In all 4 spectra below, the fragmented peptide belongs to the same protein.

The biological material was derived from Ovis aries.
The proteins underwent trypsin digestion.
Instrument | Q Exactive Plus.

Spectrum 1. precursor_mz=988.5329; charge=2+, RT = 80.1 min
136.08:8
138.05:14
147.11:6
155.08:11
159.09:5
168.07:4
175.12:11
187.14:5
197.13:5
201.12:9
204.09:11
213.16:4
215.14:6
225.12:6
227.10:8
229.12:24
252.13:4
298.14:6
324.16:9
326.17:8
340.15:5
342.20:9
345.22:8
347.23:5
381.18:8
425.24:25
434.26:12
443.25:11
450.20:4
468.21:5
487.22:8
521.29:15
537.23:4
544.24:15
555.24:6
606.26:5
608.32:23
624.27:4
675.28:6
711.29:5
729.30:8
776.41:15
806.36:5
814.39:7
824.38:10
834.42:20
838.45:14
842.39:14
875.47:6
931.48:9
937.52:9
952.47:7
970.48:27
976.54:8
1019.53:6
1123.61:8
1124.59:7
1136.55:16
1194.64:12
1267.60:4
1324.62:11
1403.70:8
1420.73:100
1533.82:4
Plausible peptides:
1. VELTIPEAWVGQEVHLR (0.99)
Annotation:
136.08:8 unassigned
138.05:14 unassigned
147.11:6 unassigned
155.08:11 unassigned
159.09:5 W immonium
168.07:4 unassigned
175.12:11 y1
187.14:5 unassigned
197.13:5 unassigned
201.12:9 a2
204.09:11 unassigned
213.16:4 unassigned
215.14:6 unassigned
225.12:6 unassigned
227.10:8 unassigned
229.12:24 b2
252.13:4 unassigned
298.14:6 int(PEA)
324.16:9 unassigned
326.17:8 unassigned
340.15:5 unassigned
342.20:9 b3
345.22:8 unassigned
347.23:5 unassigned
381.18:8 unassigned
425.24:25 b4-H2O
434.26:12 unassigned
443.25:11 b4
450.20:4 unassigned
468.21:5 unassigned
487.22:8 unassigned
521.29:15 unassigned
537.23:4 unassigned
544.24:15 unassigned
555.24:6 unassigned
606.26:5 unassigned
608.32:23 unassigned
624.27:4 unassigned
675.28:6 unassigned
711.29:5 unassigned
729.30:8 unassigned
776.41:15 unassigned
806.36:5 unassigned
814.39:7 unassigned
824.38:10 unassigned
834.42:20 unassigned
838.45:14 y7
842.39:14 unassigned
875.47:6 unassigned
931.48:9 unassigned
937.52:9 y8
952.47:7 unassigned
970.48:27 unassigned
976.54:8 unassigned
1019.53:6 unassigned
1123.61:8 y9
1124.59:7 unassigned
1136.55:16 unassigned
1194.64:12 y10
1267.60:4 unassigned
1324.62:11 unassigned
1403.70:8 y12-NH3
1420.73:100 y12
1533.82:4 y13

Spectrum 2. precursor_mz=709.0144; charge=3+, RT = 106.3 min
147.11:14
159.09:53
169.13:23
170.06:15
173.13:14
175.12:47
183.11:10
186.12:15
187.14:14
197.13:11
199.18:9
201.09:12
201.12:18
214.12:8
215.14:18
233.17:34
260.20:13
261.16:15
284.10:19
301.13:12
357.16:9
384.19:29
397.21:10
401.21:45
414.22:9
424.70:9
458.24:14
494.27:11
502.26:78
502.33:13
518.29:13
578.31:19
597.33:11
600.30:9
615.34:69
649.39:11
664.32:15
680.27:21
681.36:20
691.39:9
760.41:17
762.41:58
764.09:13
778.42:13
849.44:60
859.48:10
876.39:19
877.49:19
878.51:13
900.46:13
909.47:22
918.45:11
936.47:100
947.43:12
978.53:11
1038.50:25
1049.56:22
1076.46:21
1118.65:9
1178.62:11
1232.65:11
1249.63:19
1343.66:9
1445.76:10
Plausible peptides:
1. LFGDSC[+57.0215]PVAELSSFLTPER (0.99)
Annotation:
147.11:14 unassigned
159.09:53 unassigned
169.13:23 int(PV-CO)
170.06:15 unassigned
173.13:14 int(LS-CO)
175.12:47 y1
183.11:10 int(LS-H2O)
186.12:15 unassigned
187.14:14 int(LT-CO)
197.13:11 int(PV)
199.18:9 unassigned
201.09:12 int(AE)
201.12:18 int(LS)
214.12:8 unassigned
215.14:18 int(LT)
233.17:34 a2
260.20:13 unassigned
261.16:15 b2
284.10:19 unassigned
301.13:12 unassigned
357.16:9 int(C[+57.0215]PV)
384.19:29 y3-NH3
397.21:10 int(PVAE)
401.21:45 y3
414.22:9 unassigned
424.70:9 unassigned
458.24:14 unassigned
494.27:11 unassigned
502.26:78 y4
502.33:13 unassigned
518.29:13 unassigned
578.31:19 unassigned
597.33:11 y5-H2O
600.30:9 unassigned
615.34:69 y5
649.39:11 unassigned
664.32:15 unassigned
680.27:21 b6
681.36:20 unassigned
691.39:9 unassigned
760.41:17 unassigned
762.41:58 y6
764.09:13 unassigned
778.42:13 unassigned
849.44:60 y7
859.48:10 unassigned
876.39:19 b8
877.49:19 unassigned
878.51:13 unassigned
900.46:13 unassigned
909.47:22 unassigned
918.45:11 y8-H2O
936.47:100 y8
947.43:12 b9
978.53:11 unassigned
1038.50:25 unassigned
1049.56:22 y9
1076.46:21 b10
1118.65:9 unassigned
1178.62:11 y10
1232.65:11 unassigned
1249.63:19 y11
1343.66:9 unassigned
1445.76:10 y13

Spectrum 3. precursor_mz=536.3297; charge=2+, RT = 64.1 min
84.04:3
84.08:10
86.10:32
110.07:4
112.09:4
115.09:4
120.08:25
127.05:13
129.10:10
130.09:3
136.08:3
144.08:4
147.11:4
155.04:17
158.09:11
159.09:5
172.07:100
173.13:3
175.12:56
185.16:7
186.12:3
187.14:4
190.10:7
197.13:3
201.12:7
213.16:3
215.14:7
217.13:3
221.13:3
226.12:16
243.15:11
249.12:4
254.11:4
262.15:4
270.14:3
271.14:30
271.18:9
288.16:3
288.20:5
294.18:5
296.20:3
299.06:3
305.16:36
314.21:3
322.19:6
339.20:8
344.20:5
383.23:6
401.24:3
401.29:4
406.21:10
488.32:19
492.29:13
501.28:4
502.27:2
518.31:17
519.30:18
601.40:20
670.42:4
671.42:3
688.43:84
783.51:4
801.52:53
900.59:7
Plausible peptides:
1. GNVLSLSLLR (0.99)
Annotation:
84.04:3 unassigned
84.08:10 unassigned
86.10:32 L/I immonium
110.07:4 unassigned
112.09:4 R-NH3 immonium
115.09:4 unassigned
120.08:25 unassigned
127.05:13 unassigned
129.10:10 unassigned
130.09:3 unassigned
136.08:3 unassigned
144.08:4 a2
147.11:4 unassigned
155.04:17 b2-NH3
158.09:11 y1-NH3
159.09:5 unassigned
172.07:100 b2
173.13:3 int(LS-CO)
175.12:56 y1
185.16:7 int(VL-CO)
186.12:3 unassigned
187.14:4 unassigned
190.10:7 unassigned
197.13:3 unassigned
201.12:7 int(LS)
213.16:3 int(VL)
215.14:7 unassigned
217.13:3 unassigned
221.13:3 unassigned
226.12:16 unassigned
243.15:11 a3
249.12:4 unassigned
254.11:4 b3-NH3
262.15:4 unassigned
270.14:3 int(SLS-H2O)
271.14:30 b3
271.18:9 y2-NH3
288.16:3 int(SLS)
288.20:5 y2
294.18:5 unassigned
296.20:3 int(LSL-H2O)
299.06:3 unassigned
305.16:36 unassigned
314.21:3 int(LSL)
322.19:6 unassigned
339.20:8 unassigned
344.20:5 unassigned
383.23:6 unassigned
401.24:3 int(LSLS)
401.29:4 y3
406.21:10 unassigned
488.32:19 y4
492.29:13 unassigned
501.28:4 unassigned
502.27:2 unassigned
518.31:17 unassigned
519.30:18 unassigned
601.40:20 y5
670.42:4 y6-H2O
671.42:3 unassigned
688.43:84 y6
783.51:4 y7-H2O
801.52:53 y7
900.59:7 y8

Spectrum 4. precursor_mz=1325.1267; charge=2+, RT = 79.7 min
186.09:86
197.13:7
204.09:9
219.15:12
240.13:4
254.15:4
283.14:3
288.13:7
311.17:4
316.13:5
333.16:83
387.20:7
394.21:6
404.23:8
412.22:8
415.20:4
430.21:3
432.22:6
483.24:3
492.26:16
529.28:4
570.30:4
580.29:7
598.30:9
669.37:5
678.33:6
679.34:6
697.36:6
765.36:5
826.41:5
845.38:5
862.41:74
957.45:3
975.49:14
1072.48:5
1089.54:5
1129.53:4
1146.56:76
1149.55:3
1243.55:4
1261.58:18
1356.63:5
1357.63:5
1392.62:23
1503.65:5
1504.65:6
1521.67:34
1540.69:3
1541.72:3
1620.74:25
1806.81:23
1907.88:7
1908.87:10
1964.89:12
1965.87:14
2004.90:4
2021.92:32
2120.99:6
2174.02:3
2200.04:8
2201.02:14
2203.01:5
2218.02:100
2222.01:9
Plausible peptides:
1. GQFVPVGGTWVEMDGNLPSGESMVR (0.99)
Annotation:
186.09:86 b2
197.13:7 int(VP)
204.09:9 unassigned
219.15:12 unassigned
240.13:4 unassigned
254.15:4 int(PVG)
283.14:3 unassigned
288.13:7 int(TW)
311.17:4 int(PVGG)
316.13:5 b3-NH3
333.16:83 b3
387.20:7 int(TWV)
394.21:6 unassigned
404.23:8 a4
412.22:8 int(NLPS)
415.20:4 b4-NH3
430.21:3 unassigned
432.22:6 b4
483.24:3 unassigned
492.26:16 y4
529.28:4 b5
570.30:4 unassigned
580.29:7 unassigned
598.30:9 int(PVGGTW)
669.37:5 unassigned
678.33:6 y6
679.34:6 unassigned
697.36:6 unassigned
765.36:5 y7
826.41:5 b9-NH3
845.38:5 y8-NH3
862.41:74 y8
957.45:3 unassigned
975.49:14 y9
1072.48:5 unassigned
1089.54:5 y10
1129.53:4 y11-NH3
1146.56:76 y11
1149.55:3 unassigned
1243.55:4 unassigned
1261.58:18 y12
1356.63:5 unassigned
1357.63:5 unassigned
1392.62:23 y13
1503.65:5 y14-H2O
1504.65:6 y14-NH3
1521.67:34 y14
1540.69:3 unassigned
1541.72:3 unassigned
1620.74:25 y15
1806.81:23 y16
1907.88:7 y17
1908.87:10 y17 M+1
1964.89:12 y18
1965.87:14 unassigned
2004.90:4 y19-NH3
2021.92:32 y19
2120.99:6 y20
2174.02:3 unassigned
2200.04:8 y21-H2O
2201.02:14 y21-NH3
2203.01:5 unassigned
2218.02:100 y21
2222.01:9 unassigned

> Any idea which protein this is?
Mannosidase alpha class 2C member 1 (MAN2C1, A0AC11CFF1).

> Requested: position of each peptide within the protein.
LFGDSCPVAELSSFLTPER (36-54), VELTIPEAWVGQEVHLR (85-101), GQFVPVGGTWVEMDGNLPSGESMVR (325-349), GNVLSLSLLR (880-889).

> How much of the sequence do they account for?
71 of 1041 residues covered (7%).